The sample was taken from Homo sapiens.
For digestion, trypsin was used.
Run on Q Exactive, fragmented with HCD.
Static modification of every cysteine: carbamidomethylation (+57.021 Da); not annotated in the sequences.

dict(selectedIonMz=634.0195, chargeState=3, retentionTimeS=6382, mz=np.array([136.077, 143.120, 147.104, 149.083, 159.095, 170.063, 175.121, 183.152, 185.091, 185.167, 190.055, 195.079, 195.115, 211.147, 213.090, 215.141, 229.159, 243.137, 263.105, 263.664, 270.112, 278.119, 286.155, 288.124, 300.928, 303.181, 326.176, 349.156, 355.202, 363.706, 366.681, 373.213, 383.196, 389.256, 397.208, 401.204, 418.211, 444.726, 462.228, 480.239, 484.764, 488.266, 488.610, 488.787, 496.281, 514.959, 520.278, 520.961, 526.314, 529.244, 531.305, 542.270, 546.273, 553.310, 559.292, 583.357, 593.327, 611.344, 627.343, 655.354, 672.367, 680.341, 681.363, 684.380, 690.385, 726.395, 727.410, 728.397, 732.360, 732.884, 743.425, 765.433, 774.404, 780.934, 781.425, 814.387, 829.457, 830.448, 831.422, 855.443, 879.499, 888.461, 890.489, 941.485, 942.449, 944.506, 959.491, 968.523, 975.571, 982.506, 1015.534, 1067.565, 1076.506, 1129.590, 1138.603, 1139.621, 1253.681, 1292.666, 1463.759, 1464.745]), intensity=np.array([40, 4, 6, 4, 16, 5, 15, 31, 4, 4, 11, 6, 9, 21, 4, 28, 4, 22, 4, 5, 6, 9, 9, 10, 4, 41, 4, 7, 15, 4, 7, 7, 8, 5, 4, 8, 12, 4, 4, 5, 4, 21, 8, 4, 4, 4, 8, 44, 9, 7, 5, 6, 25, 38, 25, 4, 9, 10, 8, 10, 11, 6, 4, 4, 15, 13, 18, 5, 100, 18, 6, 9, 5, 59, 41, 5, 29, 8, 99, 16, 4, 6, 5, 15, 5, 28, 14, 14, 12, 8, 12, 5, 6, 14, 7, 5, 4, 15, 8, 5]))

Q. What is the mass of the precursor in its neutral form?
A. 1899.037 Da; that is (m/z − 1.00728) times 3.

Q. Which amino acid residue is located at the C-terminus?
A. R = arginine.

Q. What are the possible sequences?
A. IEPPPLDAVIEAEHTLR, 99%

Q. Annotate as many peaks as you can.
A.
- 175.121: y1 +R
- 389.256: y3 +TL
- 526.314: y4 +H
- 263.664: y4^2
- 655.354: y5 +E
- 726.395: y6 +A
- 363.706: y6^2
- 855.443: y7 +E
- 968.523: y8 +I
- 484.764: y8^2
- 1067.565: y9 +V
- 1138.603: y10 +A
- 1253.681: y11 +D
- 627.343: y11^2
- 780.934: y14^2 +PPL
- 829.457: y15^2 +P
- 553.310: y15^3
- 243.137: b2 +IE
- 215.141: a2